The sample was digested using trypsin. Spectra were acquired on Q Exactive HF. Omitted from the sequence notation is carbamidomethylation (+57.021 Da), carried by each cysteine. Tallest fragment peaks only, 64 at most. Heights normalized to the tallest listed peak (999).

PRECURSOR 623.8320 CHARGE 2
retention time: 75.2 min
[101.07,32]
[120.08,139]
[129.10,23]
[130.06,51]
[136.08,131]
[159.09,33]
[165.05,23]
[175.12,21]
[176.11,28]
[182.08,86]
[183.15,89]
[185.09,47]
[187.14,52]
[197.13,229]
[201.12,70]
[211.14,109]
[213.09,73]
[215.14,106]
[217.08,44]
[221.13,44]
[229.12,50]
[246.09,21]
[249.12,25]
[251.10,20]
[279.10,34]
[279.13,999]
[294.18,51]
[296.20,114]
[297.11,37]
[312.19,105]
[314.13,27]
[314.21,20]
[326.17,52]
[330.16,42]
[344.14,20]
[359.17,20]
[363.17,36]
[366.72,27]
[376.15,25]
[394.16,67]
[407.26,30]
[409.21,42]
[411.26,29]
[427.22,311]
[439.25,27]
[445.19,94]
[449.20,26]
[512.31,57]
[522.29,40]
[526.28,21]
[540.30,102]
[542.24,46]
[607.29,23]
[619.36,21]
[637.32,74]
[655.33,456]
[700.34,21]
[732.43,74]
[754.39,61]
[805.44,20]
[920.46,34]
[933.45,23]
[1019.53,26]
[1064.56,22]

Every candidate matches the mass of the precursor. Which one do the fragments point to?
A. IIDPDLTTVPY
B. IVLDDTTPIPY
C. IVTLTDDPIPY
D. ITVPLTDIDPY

D: ITVPLTDIDPY. Matches (b and y ions) = 3 for A, 2 for B, 4 for C and 7 for D.

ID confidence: very high
Marked peaks: Imm-Y (136.08) | y1 (182.08) | a2 (187.14) | b2-H2O (197.13) | b2 (215.14) | y2 (279.13) | int. PLT-H2O (294.18) | b3-H2O (296.20) | int. PLT (312.19) | b3 (314.21) | int. IDP (326.17) | int. LTD (330.16) | int. DID (344.14) | y3-H2O (376.15) | y3 (394.16) | b4 (411.26) | int. PLTD (427.22) | int. TDID (445.19) | int. PLTDI (540.30) | int. PLTDID (655.33) | y8 (933.45)